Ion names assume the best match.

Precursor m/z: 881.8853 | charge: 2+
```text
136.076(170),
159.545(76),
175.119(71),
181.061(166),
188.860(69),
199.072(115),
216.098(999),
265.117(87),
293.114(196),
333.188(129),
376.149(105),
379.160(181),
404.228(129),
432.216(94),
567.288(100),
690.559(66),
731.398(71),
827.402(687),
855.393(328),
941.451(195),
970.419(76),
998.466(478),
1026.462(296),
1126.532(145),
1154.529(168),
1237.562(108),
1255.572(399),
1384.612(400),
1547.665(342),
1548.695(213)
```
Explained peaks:
* 136.076 = Y immonium
* 175.119 = y1
* 199.072 = b2-17
* 216.098 = b2
* 265.117 = int(YE-28)
* 293.114 = int(YE)
* 333.188 = y3
* 379.160 = b3
* 404.228 = y4
* 567.288 = y5
* 827.402 = y7
* 941.451 = y8
* 998.466 = y9
* 1126.532 = y10
* 1237.562 = y11-18
* 1255.572 = y11
* 1384.612 = y12
* 1547.665 = y13
Proposed sequence: SQYET(+27.99)QGNPYYASAR
How sure: 90%
PTMs: formylation on T5
Chemical formula: C76H107N21O28
Calculated mass: 1761.7594 Da
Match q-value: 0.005
Species: Legionella pneumophila
Observed mass: 1761.756 Da

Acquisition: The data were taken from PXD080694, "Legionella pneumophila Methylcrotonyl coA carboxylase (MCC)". Species listed for the study: Legionella pneumophila subsp. pneumophila and Legionella pneumophila subsp. pneumophila str. Philadelphia 1. Protease: trypsin. Data acquired on Orbitrap Exploris 240.